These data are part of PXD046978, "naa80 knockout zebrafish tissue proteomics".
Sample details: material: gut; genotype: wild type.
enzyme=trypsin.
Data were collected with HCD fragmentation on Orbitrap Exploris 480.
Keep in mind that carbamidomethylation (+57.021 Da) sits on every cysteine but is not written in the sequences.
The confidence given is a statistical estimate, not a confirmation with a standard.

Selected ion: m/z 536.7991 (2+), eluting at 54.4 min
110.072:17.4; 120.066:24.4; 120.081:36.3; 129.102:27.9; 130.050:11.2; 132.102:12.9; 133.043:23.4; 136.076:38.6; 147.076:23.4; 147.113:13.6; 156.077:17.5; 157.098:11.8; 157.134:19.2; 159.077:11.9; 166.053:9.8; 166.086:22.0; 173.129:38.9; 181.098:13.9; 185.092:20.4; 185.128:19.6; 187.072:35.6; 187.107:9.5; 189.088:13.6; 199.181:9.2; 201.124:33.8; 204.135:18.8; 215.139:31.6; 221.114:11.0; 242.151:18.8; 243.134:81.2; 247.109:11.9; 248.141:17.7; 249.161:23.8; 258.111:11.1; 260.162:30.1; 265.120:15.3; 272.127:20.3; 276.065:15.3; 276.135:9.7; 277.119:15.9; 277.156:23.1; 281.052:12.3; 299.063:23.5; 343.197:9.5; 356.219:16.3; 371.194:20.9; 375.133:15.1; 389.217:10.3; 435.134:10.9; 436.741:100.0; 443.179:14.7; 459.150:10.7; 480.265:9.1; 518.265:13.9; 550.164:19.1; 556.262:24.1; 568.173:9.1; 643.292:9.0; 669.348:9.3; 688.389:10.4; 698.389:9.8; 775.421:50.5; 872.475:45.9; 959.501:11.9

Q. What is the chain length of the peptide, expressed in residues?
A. Number of residues: 10.

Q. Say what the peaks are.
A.
436.74	y8^2+
775.42	y7
872.48	y8
173.13	a2
201.12	b2
129.10	y1-18
556.26	internal PSEEL
272.13	internal SPS
204.14	y2
356.22	internal ELI
443.18	internal PSEE
147.11	y1
959.50	y9
688.39	y6
187.11	y2-17
669.35	internal PSEELI
643.29	b6

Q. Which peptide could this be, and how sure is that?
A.
- ISPSEELIGK, 99%

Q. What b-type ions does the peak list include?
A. b2 and b6.